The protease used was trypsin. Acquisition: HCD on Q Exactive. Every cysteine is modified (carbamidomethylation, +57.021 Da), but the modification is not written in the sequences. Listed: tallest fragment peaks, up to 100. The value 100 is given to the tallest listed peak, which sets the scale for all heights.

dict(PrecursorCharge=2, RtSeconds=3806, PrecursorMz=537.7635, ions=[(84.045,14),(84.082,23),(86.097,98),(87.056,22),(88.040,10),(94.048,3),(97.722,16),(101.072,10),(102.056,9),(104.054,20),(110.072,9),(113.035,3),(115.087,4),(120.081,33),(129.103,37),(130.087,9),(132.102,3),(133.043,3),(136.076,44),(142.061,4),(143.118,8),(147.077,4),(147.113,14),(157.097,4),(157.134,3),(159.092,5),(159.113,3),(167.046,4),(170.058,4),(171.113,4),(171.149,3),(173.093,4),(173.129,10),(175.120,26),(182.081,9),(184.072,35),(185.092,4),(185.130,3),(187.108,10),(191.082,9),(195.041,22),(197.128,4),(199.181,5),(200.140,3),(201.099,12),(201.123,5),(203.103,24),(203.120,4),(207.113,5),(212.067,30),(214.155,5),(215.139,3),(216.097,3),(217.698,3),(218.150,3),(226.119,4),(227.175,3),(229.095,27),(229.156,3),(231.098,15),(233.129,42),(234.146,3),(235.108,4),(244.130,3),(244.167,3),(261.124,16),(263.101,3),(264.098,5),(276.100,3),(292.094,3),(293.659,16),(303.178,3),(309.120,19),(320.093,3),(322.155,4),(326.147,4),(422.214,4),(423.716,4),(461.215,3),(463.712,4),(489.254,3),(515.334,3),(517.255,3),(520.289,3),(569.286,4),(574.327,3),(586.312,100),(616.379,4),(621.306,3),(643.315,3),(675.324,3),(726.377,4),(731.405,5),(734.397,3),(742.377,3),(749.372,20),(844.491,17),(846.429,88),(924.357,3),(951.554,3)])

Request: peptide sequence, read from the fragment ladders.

With m/z 537.7635 and charge 2+, the precursor has a neutral mass of 1073.512 Da.

y series, C-terminal end first, starting from the mass of water plus a proton (19.018):
y1 175.120: +156.102 = R
y2 303.178: +128.058 = Q
y3 489.254: +186.076 = W
y4 586.312: +97.058 = P
y5 749.372: +163.060 = Y
y6 846.429: +97.057 = P
Between the last y ion and the whole peptide (MH+): 228.09 = maybe M + P, or N + N; order not shown

b ladder (N-terminus first), start = proton (1.007):
b2 229.095: +228.088 = maybe M + P, or N + N; order not shown
b3 326.147: +97.052 = P

Combined: [228.088]PYPWQR. These steps give only the mass of each gap.

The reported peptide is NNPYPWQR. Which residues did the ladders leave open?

NN accounts for the 228.088 gap (calc. 228.086).
Peptide mass: 1073.504 Da (calculated).

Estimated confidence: 0.99
Fragment assignments:
mz,ion
175.12,y1
303.18,y2
489.25,y3
586.31,y4
293.66,y4++
749.37,y5
846.43,y6
423.72,y6++
229.10,b2
326.15,b3
569.29,y4-NH3
212.07,b2-NH3
309.12,b3-NH3
87.06,a1
201.10,a2
84.05,imm(Q-NH3)
101.07,imm(Q)
136.08,imm(Y)
159.09,imm(W)